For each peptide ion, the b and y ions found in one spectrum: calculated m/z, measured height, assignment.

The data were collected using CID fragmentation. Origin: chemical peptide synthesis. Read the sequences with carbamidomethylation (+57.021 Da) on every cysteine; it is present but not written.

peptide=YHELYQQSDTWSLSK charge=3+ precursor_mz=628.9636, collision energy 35
<peaks>
    234.145 = 13 <y2>
    301.130 = 13 <b2>
    347.229 = 8 <y3>
    353.663 = 8 <b5²⁺>
    361.198 = 5 <y6²⁺>
    417.693 = 59 <b6²⁺>
    418.711 = 3 <y7²⁺>
    430.172 = 5 <b3>
    434.261 = 33 <y4>
    462.227 = 8 <y8²⁺>
    481.722 = 100 <b7²⁺>
    525.238 = 77 <b8²⁺>
    526.256 = 26 <y9²⁺>
    543.256 = 21 <b4>
    582.751 = 38 <b9²⁺>
    590.286 = 23 <y10²⁺>
    620.340 = 54 <y5>
    671.817 = 13 <y11²⁺>
    706.320 = 54 <b5>
    721.388 = 38 <y6>
    726.315 = 28 <b11²⁺>
    769.831 = 15 <b12²⁺>
    792.881 = 8 <y13²⁺>
    826.373 = 41 <b13²⁺>
    834.378 = 41 <b6>
    836.415 = 72 <y7>
    861.410 = 13 <y14²⁺>
    869.889 = 15 <b14²⁺>
    923.447 = 90 <y8>
    962.437 = 15 <b7>
    1049.469 = 3 <b8>
    1051.505 = 38 <y9>
</peaks>

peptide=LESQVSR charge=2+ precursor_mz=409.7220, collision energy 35
<peaks>
    175.119 = 3 <y1>
    243.134 = 46 <b2>
    262.151 = 8 <y2>
    288.659 = 3 <y5²⁺>
    330.166 = 3 <b3>
    353.180 = 1 <y6²⁺>
    361.219 = 8 <y3>
    458.225 = 2 <b4>
    489.278 = 5 <y4>
    557.293 = 4 <b5>
    576.310 = 100 <y5>
    644.325 = 2 <b6>
    705.353 = 6 <y6>
</peaks>

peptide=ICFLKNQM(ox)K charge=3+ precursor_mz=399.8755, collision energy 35
<peaks>
    147.113 = 2 <y1>
    268.628 = 1 <y4²⁺>
    274.122 = 19 <b2>
    331.688 = 2 <b5²⁺>
    332.676 = 7 <y5²⁺>
    388.710 = 19 <b6²⁺>
    389.218 = 8 <y6²⁺>
    421.190 = 5 <b3>
    422.207 = 2 <y3>
    462.752 = 100 <y7²⁺>
    526.257 = 2 <b8²⁺>
    534.274 = 19 <b4>
    536.250 = 7 <y4>
    542.768 = 98 <y8²⁺>
    664.345 = 3 <y5>
</peaks>

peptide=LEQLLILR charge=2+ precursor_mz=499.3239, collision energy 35
<peaks>
    175.119 = 8 <y1>
    243.134 = 44 <b2>
    257.689 = 2 <y4²⁺>
    288.203 = 40 <y2>
    371.193 = 29 <b3>
    378.261 = 23 <y6²⁺>
    401.287 = 56 <y3>
    442.782 = 4 <y7²⁺>
    484.277 = 25 <b4>
    514.371 = 51 <y4>
    597.361 = 30 <b5>
    627.455 = 46 <y5>
    710.445 = 18 <b6>
    755.514 = 100 <y6>
    823.529 = 8 <b7>
    884.556 = 5 <y7>
</peaks>

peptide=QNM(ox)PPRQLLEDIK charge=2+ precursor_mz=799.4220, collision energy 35
<peaks>
    260.197 = 42 <y2>
    375.224 = 25 <y3>
    390.144 = 8 <b3>
    491.250 = 8 <b8²⁺>
    504.266 = 50 <y4>
    547.792 = 17 <b9²⁺>
    584.250 = 17 <b5>
    604.854 = 17 <y10²⁺>
    617.350 = 33 <y5>
    669.827 = 67 <b11²⁺>
    678.371 = 17 <y11²⁺>
    726.369 = 42 <b12²⁺>
    730.435 = 8 <y6>
    735.393 = 75 <y12²⁺>
    1094.578 = 17 <b9>
    1208.700 = 17 <y10>
    1223.620 = 25 <b10>
    1338.647 = 100 <b11>
    1451.731 = 8 <b12>
    1469.778 = 8 <y12>
</peaks>

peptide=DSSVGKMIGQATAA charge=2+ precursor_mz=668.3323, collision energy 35
<peaks>
    262.140 = 7 <y3>
    333.177 = 11 <y4>
    389.167 = 7 <b4>
    446.188 = 2 <b5>
    461.235 = 11 <y5>
    502.247 = 7 <b10²⁺>
    518.257 = 51 <y6>
    523.787 = 7 <y11²⁺>
    537.766 = 18 <b11²⁺>
    567.303 = 16 <y12²⁺>
    574.283 = 31 <b6>
    588.290 = 87 <b12²⁺>
    610.819 = 27 <y13²⁺>
    623.808 = 100 <b13²⁺>
    631.341 = 18 <y7>
    705.324 = 13 <b7>
    762.381 = 7 <y8>
    818.408 = 91 <b8>
    875.429 = 13 <b9>
    890.476 = 7 <y9>
    947.498 = 31 <y10>
    1003.488 = 33 <b10>
    1046.566 = 2 <y11>
    1074.525 = 24 <b11>
    1133.598 = 4 <y12>
    1175.573 = 11 <b12>
</peaks>

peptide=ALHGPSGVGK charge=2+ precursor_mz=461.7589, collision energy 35
<peaks>
    147.113 = 1 <y1>
    204.134 = 2 <y2>
    322.187 = 14 <b3>
    360.224 = 2 <y4>
    369.698 = 100 <y8²⁺>
    379.209 = 5 <b4>
    426.240 = 4 <y9²⁺>
    447.256 = 4 <y5>
    544.309 = 9 <y6>
    563.294 = 1 <b6>
    601.330 = 30 <y7>
    719.383 = 4 <b8>
    738.389 = 5 <y8>
    776.405 = 2 <b9>
</peaks>